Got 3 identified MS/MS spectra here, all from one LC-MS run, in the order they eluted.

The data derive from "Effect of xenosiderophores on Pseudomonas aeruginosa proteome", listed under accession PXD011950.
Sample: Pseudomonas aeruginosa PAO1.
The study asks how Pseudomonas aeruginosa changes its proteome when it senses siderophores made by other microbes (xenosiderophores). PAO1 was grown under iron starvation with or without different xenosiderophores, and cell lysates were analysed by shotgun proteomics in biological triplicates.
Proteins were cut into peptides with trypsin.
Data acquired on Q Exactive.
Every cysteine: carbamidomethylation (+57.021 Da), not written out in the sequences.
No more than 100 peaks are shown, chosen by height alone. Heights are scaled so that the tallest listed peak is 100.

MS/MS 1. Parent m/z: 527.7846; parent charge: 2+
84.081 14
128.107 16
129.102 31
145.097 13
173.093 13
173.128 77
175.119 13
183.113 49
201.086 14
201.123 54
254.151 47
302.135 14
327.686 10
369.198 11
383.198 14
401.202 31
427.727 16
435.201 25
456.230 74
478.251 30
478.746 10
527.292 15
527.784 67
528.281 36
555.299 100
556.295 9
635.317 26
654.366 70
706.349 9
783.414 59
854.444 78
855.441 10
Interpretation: VTAEVVSHGR [very high]
Calculated mass: 1053.5567 Da
Explained intensity: 84%
Bond coverage: 8 of 9
Source protein: Large ribosomal subunit protein bL21 (rplU, Q9HVL6)
Fragment matches: y1 at 175.119, y3 at 369.198, y4 at 456.230, y5 at 555.299, y6 at 654.366, y6^2 at 327.686, y7 at 783.414, y8 at 854.444, y8^2 at 427.727, y9^2 at 478.251, b2 at 201.123, b4 at 401.202, b2-18 at 183.113, b3-18 at 254.151, a2 at 173.128, precursor^2 at 527.784, internal TA-28 at 145.097, internal TA at 173.093, internal AE at 201.086, internal TAE at 302.135, precursor^2 iso1 at 528.281, y8 iso1 at 855.441

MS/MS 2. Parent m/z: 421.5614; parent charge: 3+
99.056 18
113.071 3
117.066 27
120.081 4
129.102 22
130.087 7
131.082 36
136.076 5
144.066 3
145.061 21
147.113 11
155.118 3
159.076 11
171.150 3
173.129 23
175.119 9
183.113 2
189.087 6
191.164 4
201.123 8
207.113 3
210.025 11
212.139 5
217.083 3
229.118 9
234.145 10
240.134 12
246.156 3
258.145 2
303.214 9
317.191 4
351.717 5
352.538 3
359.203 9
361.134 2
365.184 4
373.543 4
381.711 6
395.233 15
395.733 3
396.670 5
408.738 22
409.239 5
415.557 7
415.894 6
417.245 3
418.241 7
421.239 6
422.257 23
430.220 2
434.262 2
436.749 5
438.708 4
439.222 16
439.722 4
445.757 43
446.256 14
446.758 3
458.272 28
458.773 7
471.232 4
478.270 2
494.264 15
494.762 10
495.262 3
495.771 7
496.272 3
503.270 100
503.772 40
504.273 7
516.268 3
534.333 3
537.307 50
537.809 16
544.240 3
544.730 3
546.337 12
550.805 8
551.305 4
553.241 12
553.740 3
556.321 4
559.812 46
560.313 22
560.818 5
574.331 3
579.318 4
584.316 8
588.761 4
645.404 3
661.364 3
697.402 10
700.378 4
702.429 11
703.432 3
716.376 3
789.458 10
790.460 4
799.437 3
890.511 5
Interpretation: GSLDTSGVKDRK [very high]
Calculated mass: 1261.6626 Da
Explained intensity: 57%
Bond coverage: 10 of 11
Source protein: Small ribosomal subunit protein uS12 (rpsL, Q9HWD0)
Fragment matches: y1 at 147.113, y2 at 303.214, y3 at 418.241, y4 at 546.337, y5 at 645.404, y6 at 702.429, y6^2 at 351.717, y7 at 789.458, y7^2 at 395.233, y8 at 890.511, y8^2 at 445.757, y9^2 at 503.270, y10^2 at 559.812, y10^3 at 373.543, b2 at 145.061, b3 at 258.145, y1-18 at 129.102, y1-17 at 130.087, y8-18^2 at 436.749, y9-18^2 at 494.264, y10-18^2 at 550.805, b3-18 at 240.134, a2 at 117.066, precursor-18^3 at 415.557, internal SL-28 at 173.129, internal SL-18 at 183.113, internal TS at 189.087, internal SL at 201.123, internal DT at 217.083, internal LD at 229.118, internal DTSG at 361.134, y7^2 iso1 at 395.733, precursor-18^3 iso1 at 415.894, y8^2 iso1 at 446.256, y8^2 iso2 at 446.758, y9-18^2 iso1 at 494.762, y9-18^2 iso2 at 495.262, y9^2 iso1 at 503.772, y9^2 iso2 at 504.273, y10-18^2 iso1 at 551.305, y10^2 iso1 at 560.313, y10^2 iso2 at 560.818, y6 iso1 at 703.432, y7 iso1 at 790.460

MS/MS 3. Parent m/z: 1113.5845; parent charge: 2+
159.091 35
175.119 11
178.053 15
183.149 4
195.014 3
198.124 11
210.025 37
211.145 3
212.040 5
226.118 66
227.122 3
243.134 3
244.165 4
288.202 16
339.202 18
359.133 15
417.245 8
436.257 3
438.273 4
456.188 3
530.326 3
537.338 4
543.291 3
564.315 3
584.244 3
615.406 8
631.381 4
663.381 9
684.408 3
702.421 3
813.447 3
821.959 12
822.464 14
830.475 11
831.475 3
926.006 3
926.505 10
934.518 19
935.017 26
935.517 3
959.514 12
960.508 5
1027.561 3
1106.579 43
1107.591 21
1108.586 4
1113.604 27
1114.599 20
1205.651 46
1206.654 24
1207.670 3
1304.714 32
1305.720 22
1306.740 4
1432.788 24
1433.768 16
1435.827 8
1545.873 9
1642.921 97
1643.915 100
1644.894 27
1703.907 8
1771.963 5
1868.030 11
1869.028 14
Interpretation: DGWPQPLQVVFEQATLELR [very high]
Calculated mass: 2225.1481 Da
Explained intensity: 79%
Bond coverage: 17 of 18
Source protein: Probable non-ribosomal peptide synthetase (PA2402, Q9I179)
Fragment matches: y1 at 175.119, y2 at 288.202, y3 at 417.245, y4 at 530.326, y5 at 631.381, y6 at 702.421, y7 at 830.475, y8 at 959.514, y9 at 1106.579, y10 at 1205.651, y11 at 1304.714, y12 at 1432.788, y13 at 1545.873, y14 at 1642.921, y14^2 at 821.959, y16 at 1868.030, y16^2 at 934.518, y17^2 at 1027.561, b3 at 359.133, b4 at 456.188, b5 at 584.244, y6-18 at 684.408, y7-17 at 813.447, y16-17^2 at 926.006, internal PL-28 at 183.149, internal PQ-28 at 198.124, internal PL at 211.145, internal PQ at 226.118, internal LE at 243.134, internal QPL at 339.202, internal PQPL at 436.257, internal PLQV at 438.273, internal PLQVV at 537.338, internal PQPLQ at 564.315, internal PQPLQV at 663.381, imm(W) at 159.091, internal PQ iso1 at 227.122, y14^2 iso1 at 822.464, y7 iso1 at 831.475, y16^2 iso1 at 935.017, y16^2 iso2 at 935.517, y9 iso1 at 1107.591, y9 iso2 at 1108.586, y10 iso1 at 1206.654, y11 iso1 at 1305.720, y14 iso1 at 1643.915, y16 iso1 at 1869.028